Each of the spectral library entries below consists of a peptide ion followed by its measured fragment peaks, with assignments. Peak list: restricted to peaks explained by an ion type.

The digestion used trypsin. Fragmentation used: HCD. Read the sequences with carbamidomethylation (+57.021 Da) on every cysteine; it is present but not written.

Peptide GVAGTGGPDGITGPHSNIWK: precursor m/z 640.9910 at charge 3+
147.112 = 30.8 = y1
157.097 = 100.0 = b2
159.076 = 31.0 = internal GT
159.090 = 23.8 = imm W
228.134 = 15.6 = b3
257.162 = 18.8 = a4
285.155 = 16.2 = b4
333.191 = 60.9 = y2
605.324 = 27.9 = y11²⁺
635.314 = 60.1 = parent-NH3³⁺
662.837 = 50.4 = y12²⁺
711.364 = 70.6 = y13²⁺
739.876 = 26.4 = y14²⁺
766.395 = 24.8 = y6-H2O
768.388 = 22.1 = y15²⁺
938.475 = 44.0 = y8
1039.530 = 79.0 = y9
1152.602 = 22.4 = y10
Confidence in the match: almost certain, 99%